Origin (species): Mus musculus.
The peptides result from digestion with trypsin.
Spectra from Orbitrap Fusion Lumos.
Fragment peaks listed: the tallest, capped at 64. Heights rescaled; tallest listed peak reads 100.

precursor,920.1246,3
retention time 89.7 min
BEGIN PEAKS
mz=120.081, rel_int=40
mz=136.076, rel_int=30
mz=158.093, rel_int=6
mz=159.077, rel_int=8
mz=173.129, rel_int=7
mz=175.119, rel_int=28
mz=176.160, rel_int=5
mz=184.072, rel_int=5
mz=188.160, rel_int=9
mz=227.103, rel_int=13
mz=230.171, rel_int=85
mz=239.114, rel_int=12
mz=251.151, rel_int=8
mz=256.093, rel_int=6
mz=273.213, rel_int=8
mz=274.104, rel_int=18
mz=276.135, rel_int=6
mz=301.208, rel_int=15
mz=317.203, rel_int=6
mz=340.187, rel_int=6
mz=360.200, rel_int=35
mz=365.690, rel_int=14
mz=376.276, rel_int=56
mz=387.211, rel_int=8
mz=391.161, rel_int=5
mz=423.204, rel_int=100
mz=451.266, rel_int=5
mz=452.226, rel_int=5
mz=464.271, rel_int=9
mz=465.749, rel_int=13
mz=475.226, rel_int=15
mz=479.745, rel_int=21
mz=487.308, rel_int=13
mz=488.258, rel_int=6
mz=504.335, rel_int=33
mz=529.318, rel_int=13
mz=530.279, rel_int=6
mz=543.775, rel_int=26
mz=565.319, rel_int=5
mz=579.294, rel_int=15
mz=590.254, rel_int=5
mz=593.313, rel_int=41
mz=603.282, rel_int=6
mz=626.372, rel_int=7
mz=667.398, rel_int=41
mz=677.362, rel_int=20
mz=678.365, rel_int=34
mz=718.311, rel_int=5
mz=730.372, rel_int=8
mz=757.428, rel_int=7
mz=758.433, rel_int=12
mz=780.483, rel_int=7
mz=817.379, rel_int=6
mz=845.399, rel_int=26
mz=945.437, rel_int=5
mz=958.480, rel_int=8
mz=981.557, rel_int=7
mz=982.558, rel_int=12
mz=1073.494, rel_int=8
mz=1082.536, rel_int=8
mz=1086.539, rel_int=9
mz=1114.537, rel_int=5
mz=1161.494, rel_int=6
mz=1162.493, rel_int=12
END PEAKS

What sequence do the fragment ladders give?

For precursor m/z 920.1246 and charge 3+: neutral mass 2757.352 Da.

Starting from water plus a proton (19.018), the y series reads from the C-terminus:
y1 175.119: +156.101 = R
y3 360.200: +185.081 = tentatively A + N, or G + Q, order unknown
y4 475.226: +115.026 = D
y5 590.254: +115.028 = D
y6 718.311: +128.057 = Q
y7 817.379: +99.068 = V
y8 945.437: +128.058 = Q
y9 1073.494: +128.057 = Q
Gap from the last y ion to MH+: 1684.87 = a gap, left open

Start at 1.007 (a proton) and follow the b series from the N-terminus:
b1 301.208: +300.201 = A with the terminal +229.16
b2 464.271: +163.063 = Y
b3 593.313: +129.042 = E
b4 730.372: +137.059 = H
b5 845.399: +115.027 = D
b6 958.480: +113.081 = L/I
b7 1086.539: +128.059 = Q

From b 1086.539, y 1073.494 and the neutral mass: 599.33 = a gap, left open

Reading, N- to C-terminus: (tmt)-AYEHDLQ[gap 599.33]QQVQDD[gap 185.081]R (unresolved stretches are given as masses). Mass does not tell L from I, so L stands for either.

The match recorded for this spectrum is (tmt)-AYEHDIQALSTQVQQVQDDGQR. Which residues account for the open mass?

ALSTQV accounts for the 599.33 gap (calc. 599.328).
GQ accounts for the 185.081 gap (calc. 185.080).
Total: 2757.352 Da calculated, 2757.352 Da from the precursor.

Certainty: very high
Fragment assignments:
y1: 175.119
y3: 360.200
y4: 475.226
y5: 590.254
y6: 718.311
y7: 817.379
y8: 945.437
y9: 1073.494
b1: 301.208
b2: 464.271
b3: 593.313
b4: 730.372
b4^2: 365.690
b5: 845.399
b5^2: 423.204
b6: 958.480
b6^2: 479.745
b7: 1086.539
b7^2: 543.775
b8^2: 579.294
y1-NH3: 158.093
a1: 273.213
a3: 565.319
immonium Y: 136.076
whole tag: 230.171